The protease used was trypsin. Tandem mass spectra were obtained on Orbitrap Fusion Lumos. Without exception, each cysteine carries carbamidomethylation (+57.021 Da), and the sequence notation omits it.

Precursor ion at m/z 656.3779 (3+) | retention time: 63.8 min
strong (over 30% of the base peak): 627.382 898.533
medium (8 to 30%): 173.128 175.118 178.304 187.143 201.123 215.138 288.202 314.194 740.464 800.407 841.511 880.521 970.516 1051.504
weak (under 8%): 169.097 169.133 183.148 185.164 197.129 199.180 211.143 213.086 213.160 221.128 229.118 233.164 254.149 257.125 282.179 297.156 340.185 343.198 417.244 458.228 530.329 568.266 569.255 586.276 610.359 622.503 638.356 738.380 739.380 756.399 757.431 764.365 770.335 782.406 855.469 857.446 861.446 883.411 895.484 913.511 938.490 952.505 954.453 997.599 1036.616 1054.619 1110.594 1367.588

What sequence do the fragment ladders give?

The precursor at m/z 656.3779 with charge 3+ has a neutral mass of 1966.112 Da.

y-ion ladder, read starting at the C-terminus, from H2O plus a proton (19.018):
y1 175.118: +156.100 = R
y2 288.202: +113.084 = L/I
y3 417.244: +129.042 = E
y4 530.329: +113.085 = L/I
y5 627.382: +97.053 = P
y6 740.464: +113.082 = L/I
y7 841.511: +101.047 = T
y8 898.533: +57.022 = G
y9 997.599: +99.066 = V
y10 1054.619: +57.020 = G
Difference between MH+ and the last y ion: 912.50 = a stretch that the mass alone does not identify

b series, read from the N-terminus, beginning at a proton (1.007):
b2 215.138: +214.131 = possibly L/I + T (order not shown)
b3 343.198: +128.060 = Q
b ion 800.407: +457.209 = a stretch that the mass alone does not identify
b ion 970.516: +170.109 = possibly A + V, or G + L/I (order not shown)

Between the cleavages of b 800.407 and y 1054.619, by the precursor mass: 113.10 = L/I

Result: <gap 214.131>Q<gap 457.209>LGVGTLPLELR, incomplete where a mass is shown. I and L are not distinguished.

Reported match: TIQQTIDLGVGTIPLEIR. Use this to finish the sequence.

TI accounts for the 214.131 gap (calc. 214.132).
QTID accounts for the 457.209 gap (calc. 457.217).
Whole peptide: calculated 1966.110 Da, measured 1966.112.

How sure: high
Ions assigned:
- y1, 175.118
- y2, 288.202
- y3, 417.244
- y4, 530.329
- y5, 627.382
- y5²⁺, 314.194
- y6, 740.464
- y7, 841.511
- y8, 898.533
- y9, 997.599
- y10, 1054.619
- b2, 215.138
- b3, 343.198
- b7, 800.407
- b9, 970.516
- y5-NH3, 610.359
- y8-H2O, 880.521
- y10-H2O, 1036.616
- b2-H2O, 197.129
- b7-H2O, 782.406
- b8-H2O, 895.484
- b9-H2O, 952.505
- a2, 187.143
- int. IP-CO, 183.148
- int. ID-CO, 201.123
- int. IP, 211.143
- int. ID, 229.118
- int. QQ, 257.125
- int. PLE, 340.185